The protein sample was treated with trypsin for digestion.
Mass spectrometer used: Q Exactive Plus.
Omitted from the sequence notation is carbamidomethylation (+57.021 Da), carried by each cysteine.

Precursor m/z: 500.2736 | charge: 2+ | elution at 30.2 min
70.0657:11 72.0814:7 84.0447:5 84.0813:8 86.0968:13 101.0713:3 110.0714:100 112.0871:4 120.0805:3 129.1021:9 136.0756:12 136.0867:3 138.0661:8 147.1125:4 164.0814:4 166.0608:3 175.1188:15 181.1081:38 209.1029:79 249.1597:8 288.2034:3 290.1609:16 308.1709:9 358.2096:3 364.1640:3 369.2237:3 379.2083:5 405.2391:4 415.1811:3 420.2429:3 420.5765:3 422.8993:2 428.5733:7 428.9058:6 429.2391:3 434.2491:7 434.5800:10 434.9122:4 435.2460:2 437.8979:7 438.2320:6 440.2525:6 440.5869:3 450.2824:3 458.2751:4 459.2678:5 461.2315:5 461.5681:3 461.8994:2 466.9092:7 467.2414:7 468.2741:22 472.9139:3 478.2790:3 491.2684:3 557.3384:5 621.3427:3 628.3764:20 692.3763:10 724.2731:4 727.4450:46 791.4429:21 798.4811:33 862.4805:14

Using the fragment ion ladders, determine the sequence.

The 2+ precursor at m/z 500.2736 corresponds to a neutral mass of 998.533 Da.

y series, C-terminal end first, starting from the mass of water plus a proton (19.018):
y1 175.1188: +156.1010 = R
y? 621.3427: +446.2239 = a gap, left open
y? 692.3763: +71.0336 = A
y? 791.4429: +99.0666 = V
y? 862.4805: +71.0376 = A
From the last y ion to the intact peptide (MH+): 137.06 = H

We read the b series from the N-terminus, starting from a proton (1.007):
b2 209.1029: +208.0956 = possibly A + H
b3 308.1709: +99.0680 = V
b4 379.2083: +71.0374 = A
b5 478.2790: +99.0707 = V

From b 478.2790, y 175.1188 and the neutral mass: 347.15 = a gap, left open

Together the steps give HAVAV[347.15]R, with each open stretch written as its mass.

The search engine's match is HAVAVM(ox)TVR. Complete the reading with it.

M(ox)TV accounts for the 347.15 gap (calc. 347.151).
The whole peptide comes to 998.533 Da, against 998.533 measured.

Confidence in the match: 99%
Annotation: 72.0814 imm V, 110.0714 imm H, 112.0871 imm R-NH3, 175.1188 y1, 181.1081 a2, 209.1029 b2, 290.1609 b3-H2O, 308.1709 b3, 358.2096 y3-NH3, 379.2083 b4, 450.2824 a5, 458.2751 y4-CH4SO, 468.2741 precursor-CH4SO^2, 478.2790 b5, 491.2684 precursor-H2O^2, 557.3384 y5-CH4SO, 621.3427 y5, 628.3764 y6-CH4SO, 692.3763 y6, 727.4450 y7-CH4SO, 791.4429 y7, 798.4811 y8-CH4SO, 862.4805 y8